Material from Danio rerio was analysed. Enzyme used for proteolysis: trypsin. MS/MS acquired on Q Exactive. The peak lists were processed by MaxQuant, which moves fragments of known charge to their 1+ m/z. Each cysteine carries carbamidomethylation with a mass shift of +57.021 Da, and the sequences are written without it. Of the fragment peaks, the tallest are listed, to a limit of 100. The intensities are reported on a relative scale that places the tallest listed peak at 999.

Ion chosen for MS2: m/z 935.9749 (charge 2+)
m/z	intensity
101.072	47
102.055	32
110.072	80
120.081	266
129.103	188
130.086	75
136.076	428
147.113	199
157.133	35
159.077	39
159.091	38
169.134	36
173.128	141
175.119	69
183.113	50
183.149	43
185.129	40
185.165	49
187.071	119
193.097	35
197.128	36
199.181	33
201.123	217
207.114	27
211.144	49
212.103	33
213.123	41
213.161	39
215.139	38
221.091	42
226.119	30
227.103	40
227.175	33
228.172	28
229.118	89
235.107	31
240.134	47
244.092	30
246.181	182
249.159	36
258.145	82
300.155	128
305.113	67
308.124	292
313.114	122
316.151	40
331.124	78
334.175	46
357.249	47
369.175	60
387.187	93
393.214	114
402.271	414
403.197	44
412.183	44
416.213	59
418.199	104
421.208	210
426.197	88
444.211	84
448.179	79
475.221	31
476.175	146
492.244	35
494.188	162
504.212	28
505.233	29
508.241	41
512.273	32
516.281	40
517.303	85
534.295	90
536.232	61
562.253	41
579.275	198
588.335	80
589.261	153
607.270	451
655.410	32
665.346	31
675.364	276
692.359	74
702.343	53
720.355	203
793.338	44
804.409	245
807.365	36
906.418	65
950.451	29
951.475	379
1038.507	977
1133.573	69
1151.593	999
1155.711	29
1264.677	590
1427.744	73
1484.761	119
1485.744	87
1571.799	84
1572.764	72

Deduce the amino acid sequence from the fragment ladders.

Precursor m/z = 935.9749, charge = 2+, neutral mass = 1869.935 Da.

y series, C-terminal residue first, counted from water plus a proton (19.018):
y1 147.113: +128.095 = K
y2 246.181: +99.068 = V
y? 402.271: +156.090 = a gap (could be R, or G + V, in either order)
y? 517.303: +115.032 = D
y? 588.335: +71.032 = A
y? 675.364: +87.029 = S
y? 804.409: +129.045 = E
y? 951.475: +147.066 = F
y? 1038.507: +87.032 = S
y? 1151.593: +113.086 = L/I
y? 1264.677: +113.084 = L/I
y? 1427.744: +163.067 = Y
y? 1484.761: +57.017 = G
y? 1571.799: +87.038 = S
Whole peptide (MH+) minus the last y ion: 299.14 = a gap (could be L/I + W, in either order)

b-ion ladder, read starting at the N-terminus, from a single proton (1.007):
b? 187.071: +186.064 = a gap (could be W, or A + D, or E + G, in either order)
b? 300.155: +113.084 = L/I
b? 387.187: +87.032 = S
b? 444.211: +57.024 = G
b? 607.270: +163.059 = Y
b? 720.355: +113.085 = L/I

Reading, N- to C-terminus: <186.064>LSGYLLSFESAD<156.090>VK (unresolved stretches are given as masses). I and L are not distinguished.

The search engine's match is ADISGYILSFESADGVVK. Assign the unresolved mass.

AD accounts for the 186.064 gap (calc. 186.064).
GV accounts for the 156.090 gap (calc. 156.090).
The whole peptide comes to 1869.936 Da, against 1869.935 measured.

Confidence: 99%
Matched peaks:
E immonium	102.055
F immonium	120.081
y1-H2O+	129.103
y1-NH3+	130.086
Y immonium	136.076
y1+	147.113
a2+	159.077
int. IS-CO	173.128
int. IS-H2O	183.113
b2+	187.071
int. GY-CO	193.097
int. IL-CO	199.181
int. IS	201.123
int. SF-CO	207.114
int. GY	221.091
int. IL	227.175
y2-H2O+	228.172
int. DI	229.118
int. SF	235.107
int. ISG-H2O	240.134
int. ADG	244.092
y2+	246.181
int. ISG	258.145
b3+	300.155
int. SGY	308.124
int. DIS	316.151
int. SADG	331.124
int. GYI	334.175
b4-H2O+	369.175
b4+	387.187
y4+	402.271
a5+	416.213
int. ISGY	421.208
b5-H2O+	426.197
b5+	444.211
y5+	517.303
a6+	579.275
y6+	588.335
b6-H2O+	589.261
b6+	607.270
y7+	675.364
a7+	692.359
b7-H2O+	702.343
b7+	720.355
y8+	804.409
y9+	951.475
y10+	1038.507
y11-H2O+	1133.573
y11+	1151.593
y12+	1264.677
y13+	1427.744
y14+	1484.761
y15+	1571.799